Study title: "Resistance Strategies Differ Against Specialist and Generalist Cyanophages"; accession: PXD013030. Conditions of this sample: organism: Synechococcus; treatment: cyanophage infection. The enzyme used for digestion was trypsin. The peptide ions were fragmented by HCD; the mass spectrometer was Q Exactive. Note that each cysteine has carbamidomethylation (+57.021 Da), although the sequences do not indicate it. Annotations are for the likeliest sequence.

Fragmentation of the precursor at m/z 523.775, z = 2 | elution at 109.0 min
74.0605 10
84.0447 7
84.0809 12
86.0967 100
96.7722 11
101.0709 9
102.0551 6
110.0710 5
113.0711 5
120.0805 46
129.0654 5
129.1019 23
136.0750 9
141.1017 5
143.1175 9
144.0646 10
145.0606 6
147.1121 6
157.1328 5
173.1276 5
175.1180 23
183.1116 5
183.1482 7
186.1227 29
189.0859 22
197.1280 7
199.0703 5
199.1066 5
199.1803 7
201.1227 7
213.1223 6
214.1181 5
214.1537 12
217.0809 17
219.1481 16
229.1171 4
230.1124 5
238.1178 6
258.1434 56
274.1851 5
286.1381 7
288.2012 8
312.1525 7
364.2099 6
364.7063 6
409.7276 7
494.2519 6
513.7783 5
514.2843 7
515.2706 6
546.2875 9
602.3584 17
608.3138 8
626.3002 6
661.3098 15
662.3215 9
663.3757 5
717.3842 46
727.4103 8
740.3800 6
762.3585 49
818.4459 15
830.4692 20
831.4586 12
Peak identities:
86.0967 → imm L/I
717.3842 → y6
175.1180 → y1
189.0859 → a2
830.4692 → y7
602.3584 → y5
217.0809 → b2
74.0605 → imm T
312.1525 → b3-H2O
274.1851 → y2
199.0703 → b2-H2O
Proposed peptide: DTIDTNIVR (confidence 0.99)
Monoisotopic mass: 1045.5404 Da
Bond coverage: 5 of 8
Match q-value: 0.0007
Precursor neutral mass: 1045.535 Da